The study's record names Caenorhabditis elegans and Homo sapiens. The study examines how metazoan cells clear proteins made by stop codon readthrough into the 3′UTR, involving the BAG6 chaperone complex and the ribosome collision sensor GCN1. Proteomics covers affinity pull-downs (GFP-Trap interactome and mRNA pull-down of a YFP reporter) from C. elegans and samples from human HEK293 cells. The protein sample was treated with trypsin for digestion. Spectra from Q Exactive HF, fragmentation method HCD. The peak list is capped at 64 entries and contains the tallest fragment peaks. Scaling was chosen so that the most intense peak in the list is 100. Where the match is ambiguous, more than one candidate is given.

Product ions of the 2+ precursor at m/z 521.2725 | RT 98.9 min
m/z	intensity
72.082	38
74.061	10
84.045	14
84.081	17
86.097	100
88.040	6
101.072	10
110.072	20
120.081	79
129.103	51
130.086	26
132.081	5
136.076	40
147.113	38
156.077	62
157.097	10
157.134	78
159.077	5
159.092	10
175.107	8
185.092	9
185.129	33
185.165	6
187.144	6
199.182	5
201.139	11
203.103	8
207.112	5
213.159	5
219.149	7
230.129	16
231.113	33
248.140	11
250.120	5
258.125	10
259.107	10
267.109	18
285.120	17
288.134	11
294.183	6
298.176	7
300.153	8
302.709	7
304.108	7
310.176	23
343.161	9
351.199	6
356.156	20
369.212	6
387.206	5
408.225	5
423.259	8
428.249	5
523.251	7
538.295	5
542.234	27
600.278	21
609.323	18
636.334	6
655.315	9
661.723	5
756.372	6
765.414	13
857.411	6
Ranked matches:
  ALTTIWAEH	0.99
PTMs: none
Share of listed intensity explained: 40%
Source protein: Large ribosomal subunit protein uL3 (rpl-3, P50880)
Species: Caenorhabditis elegans
Termini: one end was not made by the enzyme
Ions assigned: y1 156.077, y2 285.120, y3 356.156, y4 542.234, y5 655.315, y6 756.372, y7 857.411, b2 185.129, y2-H2O 267.109, b4-H2O 369.212, a2 157.134, T immonium 74.061, E-H2O immonium 84.045, L/I immonium 86.097, H immonium 110.072, W immonium 159.092